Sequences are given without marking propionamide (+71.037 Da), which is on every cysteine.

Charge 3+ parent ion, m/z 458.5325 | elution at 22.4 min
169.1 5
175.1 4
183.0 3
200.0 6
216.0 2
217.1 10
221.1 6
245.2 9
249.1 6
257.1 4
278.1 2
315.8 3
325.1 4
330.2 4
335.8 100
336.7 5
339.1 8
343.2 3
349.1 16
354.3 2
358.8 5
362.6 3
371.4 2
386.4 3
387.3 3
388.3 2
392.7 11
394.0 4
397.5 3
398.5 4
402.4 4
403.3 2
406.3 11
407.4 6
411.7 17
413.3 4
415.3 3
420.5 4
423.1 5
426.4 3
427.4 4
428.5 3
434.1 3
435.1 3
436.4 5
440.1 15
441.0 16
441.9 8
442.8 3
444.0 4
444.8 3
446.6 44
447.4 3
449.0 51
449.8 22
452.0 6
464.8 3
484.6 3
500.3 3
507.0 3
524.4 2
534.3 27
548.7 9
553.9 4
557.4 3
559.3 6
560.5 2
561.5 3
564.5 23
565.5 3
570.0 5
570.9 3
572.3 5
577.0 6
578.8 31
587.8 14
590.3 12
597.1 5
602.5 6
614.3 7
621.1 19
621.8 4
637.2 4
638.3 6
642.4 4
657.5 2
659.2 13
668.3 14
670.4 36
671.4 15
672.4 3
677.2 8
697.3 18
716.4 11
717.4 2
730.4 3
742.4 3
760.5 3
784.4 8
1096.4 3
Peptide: AQSGDMSYQQMK
Probability correct: 98%
Formula: C55H88N16O21S2 | Precursor mass error: +0.4 ppm | Matched intensity: 26% | Cleavages seen: 6 of 11 | Residues whose order the peaks leave open: A1-Q2, S3-M6, M11-K12
What each peak is: y(2)+ = 278.1, y(3)+ = 406.3, y(4)+ = 534.3, y(5)+ = 697.3, y(5)++ = 349.1, y(6)+ = 784.4, y(6)++ = 392.7, y(10)++ = 587.8, b(2)+ = 200.0, b(6)+ = 590.3, b(7)+ = 677.2, b(10)+ = 1096.4, b(10)++ = 548.7, y(10)-H2O++ = 578.8, b(5)-H2O+ = 441.0, b(7)-H2O+ = 659.2, b(8)-H2O++ = 411.7

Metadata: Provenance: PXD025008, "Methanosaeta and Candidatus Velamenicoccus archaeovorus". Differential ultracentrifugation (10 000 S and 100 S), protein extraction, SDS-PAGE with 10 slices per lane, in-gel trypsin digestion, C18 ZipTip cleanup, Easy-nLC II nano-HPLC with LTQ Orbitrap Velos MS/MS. Sample conditions: run type: fraction series; organism: Methanosaeta and Candidatus Velamenicoccus archaeovorus (enrichment culture); material: cells; medium: methanogenic medium with limonene as carbon source; extract: 10 000 S pellet (10kS cells); fraction: gel slice 04. Proteolysis: trypsin. For these measurements the instrument was LTQ Orbitrap Velos and fragmentation was done by CID. Fragments were measured at unit resolution, so match them within 0.5 m/z.